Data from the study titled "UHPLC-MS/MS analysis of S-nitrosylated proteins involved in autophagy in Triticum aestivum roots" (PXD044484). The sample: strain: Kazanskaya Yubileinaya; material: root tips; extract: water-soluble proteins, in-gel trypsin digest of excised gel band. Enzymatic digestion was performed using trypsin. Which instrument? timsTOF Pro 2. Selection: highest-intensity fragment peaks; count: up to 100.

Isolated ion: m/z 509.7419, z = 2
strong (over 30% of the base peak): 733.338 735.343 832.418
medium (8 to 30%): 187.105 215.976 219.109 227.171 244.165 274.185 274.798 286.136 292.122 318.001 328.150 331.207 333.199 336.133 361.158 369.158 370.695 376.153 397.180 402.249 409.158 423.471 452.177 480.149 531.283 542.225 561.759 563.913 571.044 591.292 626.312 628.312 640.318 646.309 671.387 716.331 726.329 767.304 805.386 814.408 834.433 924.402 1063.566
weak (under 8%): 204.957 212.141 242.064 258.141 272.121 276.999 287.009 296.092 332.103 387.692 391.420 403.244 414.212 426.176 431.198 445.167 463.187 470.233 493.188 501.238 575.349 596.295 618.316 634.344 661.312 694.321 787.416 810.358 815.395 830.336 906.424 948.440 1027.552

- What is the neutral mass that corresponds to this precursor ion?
  1017.469 Da; that is (m/z − 1.00728) times 2.

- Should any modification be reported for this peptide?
  No reportable modification.

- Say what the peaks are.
  258.141 = a3, 274.185 = y2, 286.136 = b3, 331.207 = y3, 332.103 = int SDE, 402.249 = y4, 501.238 = p-NH3²⁺, 531.283 = y5, 628.312 = y6-H2O, 646.309 = y6, 716.331 = y7-NH3, 733.338 = y7, 814.408 = y8-H2O, 815.395 = y8-NH3, 832.418 = y8

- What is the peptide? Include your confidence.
  ADVSDEAGVR
Match confidence: 0.99

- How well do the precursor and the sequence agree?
  Referenced to the computed m/z of 509.7436, the error is -3.4 ppm.